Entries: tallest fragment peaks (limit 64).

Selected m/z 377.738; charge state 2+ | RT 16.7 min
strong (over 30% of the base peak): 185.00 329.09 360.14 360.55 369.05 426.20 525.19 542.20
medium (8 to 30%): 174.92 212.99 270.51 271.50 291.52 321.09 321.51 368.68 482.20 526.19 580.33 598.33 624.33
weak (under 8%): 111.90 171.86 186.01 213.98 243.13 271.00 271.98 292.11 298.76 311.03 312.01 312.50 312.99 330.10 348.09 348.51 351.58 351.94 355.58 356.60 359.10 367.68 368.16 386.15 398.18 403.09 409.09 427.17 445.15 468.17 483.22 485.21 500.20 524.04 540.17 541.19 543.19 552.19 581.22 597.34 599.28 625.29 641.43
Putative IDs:
  LVGRPGR: good
Modifications: none
Formula: C32H59N13O8
Bond coverage: 5 of 6
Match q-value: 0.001
Neutral mass: 753.461 Da
Order not fixed by the main ion series: P5-G6
Peak labels:
* 185.00 = a(2)
* 329.09 = y(3)
* 542.20 = y(5)
* 369.05 = p-H2O++
* 426.20 = b(4)
* 321.09 = y(6)++
* 212.99 = b(2)
* 271.50 = y(5)++
* 624.33 = y(6)-NH3
* 580.33 = b(6)
* 174.92 = y(1)
* 543.19 = y(5) 13C
* 427.17 = b(4) 13C
* 581.22 = b(6) 13C
* 409.09 = b(4)-NH3
* 625.29 = y(6)-NH3 13C
* 641.43 = y(6)
* 485.21 = y(4)
* 468.17 = y(4)-NH3

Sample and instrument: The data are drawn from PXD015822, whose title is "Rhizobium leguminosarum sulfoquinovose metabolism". The sample under study is from Rhizobium cf. leguminosarum. The proteins were cleaved with trypsin. The peptide ions were fragmented by CID; the mass spectrometer was LTQ Orbitrap Elite. Expect fragment mass errors of up to 0.5 m/z.